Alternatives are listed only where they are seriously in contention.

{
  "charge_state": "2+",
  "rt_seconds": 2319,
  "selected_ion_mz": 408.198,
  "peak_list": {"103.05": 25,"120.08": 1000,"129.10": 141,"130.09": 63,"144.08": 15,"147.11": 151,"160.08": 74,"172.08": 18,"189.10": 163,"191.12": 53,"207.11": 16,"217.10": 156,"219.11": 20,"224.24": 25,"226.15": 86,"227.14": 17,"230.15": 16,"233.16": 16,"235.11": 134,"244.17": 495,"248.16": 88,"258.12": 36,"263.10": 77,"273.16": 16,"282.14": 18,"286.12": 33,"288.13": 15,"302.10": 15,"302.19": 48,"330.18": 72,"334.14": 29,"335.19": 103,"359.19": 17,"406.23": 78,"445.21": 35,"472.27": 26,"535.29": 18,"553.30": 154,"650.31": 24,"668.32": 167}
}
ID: FDFASTK
Confidence: fairly confident
Formula: C38H54N8O12
Calculated monoisotopic mass: 814.3861 Da
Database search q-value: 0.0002
Stretches of unproven order: none
Identified fragments:
mz,ion
120.08,imm F
668.32,y6
553.30,y5
147.11,y1
129.10,y1-H2O
235.11,a2
335.19,y3
248.16,y2
406.23,y4
263.10,b2
130.09,y1-NH3
191.12,internal-FA-CO
334.14,internal-DFA
650.31,y6-H2O
219.11,internal-FA
535.29,y5-H2O
230.15,y2-H2O

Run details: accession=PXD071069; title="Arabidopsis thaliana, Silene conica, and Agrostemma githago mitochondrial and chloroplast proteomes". The study asks how loss of mitochondrial tRNA and ribosomal protein genes has reshaped the mitochondrial translation machinery, by comparing proteomes of purified mitochondria, purified chloroplasts and total leaf tissue across flowering plants with different mitochondrial gene content. Two biological replicates were taken per species and sample type. This subset holds the Arabidopsis thaliana purified chloroplast replicates. Peptides were generated by digestion with trypsin. The peptide ions were fragmented by HCD; the mass spectrometer was Q Exactive HF.